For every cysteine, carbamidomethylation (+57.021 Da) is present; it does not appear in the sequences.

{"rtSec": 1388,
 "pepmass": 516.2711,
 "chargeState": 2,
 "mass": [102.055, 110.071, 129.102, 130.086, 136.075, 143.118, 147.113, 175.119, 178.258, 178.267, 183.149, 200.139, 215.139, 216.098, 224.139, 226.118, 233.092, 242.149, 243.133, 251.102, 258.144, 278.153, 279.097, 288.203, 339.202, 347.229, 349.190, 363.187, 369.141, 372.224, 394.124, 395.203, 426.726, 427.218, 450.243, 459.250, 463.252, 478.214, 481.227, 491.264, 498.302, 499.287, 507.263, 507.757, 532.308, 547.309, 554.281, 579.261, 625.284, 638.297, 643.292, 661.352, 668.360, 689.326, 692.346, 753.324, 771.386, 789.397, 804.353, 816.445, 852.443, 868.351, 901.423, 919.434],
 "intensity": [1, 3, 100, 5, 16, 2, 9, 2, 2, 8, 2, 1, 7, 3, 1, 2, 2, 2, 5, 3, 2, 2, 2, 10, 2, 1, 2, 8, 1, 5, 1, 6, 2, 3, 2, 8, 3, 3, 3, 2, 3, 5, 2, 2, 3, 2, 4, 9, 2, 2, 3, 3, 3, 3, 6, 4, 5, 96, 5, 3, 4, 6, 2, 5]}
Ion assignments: y_1 +K (147.113), y_5 (661.352), y_6²⁺ +Q (395.203), b_2 +EL (243.133), b_4 +QK (499.287), y_1-H2O (129.102), y_1-NH3 (130.086), y_2-H2O (258.144), a_1 (102.055), a_2 (215.139), precursor-H2O²⁺ (507.263), precursor-NH3²⁺ (507.757), int(LQKQ) (498.302)
Peptide call: ELQKQEEK (probable)
Modifications: none | Molecular formula: C43H74N12O17 | Share of listed intensity explained: 36% | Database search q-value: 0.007 | Measured neutral mass: 1030.528 Da

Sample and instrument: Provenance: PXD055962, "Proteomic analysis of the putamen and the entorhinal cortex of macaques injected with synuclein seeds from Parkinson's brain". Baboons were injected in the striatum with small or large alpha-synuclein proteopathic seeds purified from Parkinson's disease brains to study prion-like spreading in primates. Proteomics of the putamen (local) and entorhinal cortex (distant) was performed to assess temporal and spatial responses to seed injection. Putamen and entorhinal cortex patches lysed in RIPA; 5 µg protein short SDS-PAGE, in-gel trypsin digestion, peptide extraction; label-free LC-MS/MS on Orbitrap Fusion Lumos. Sample conditions: organism: Papio (baboon). Digestion of the proteins employed trypsin. Instrument: Orbitrap Fusion Lumos; fragmentation: HCD.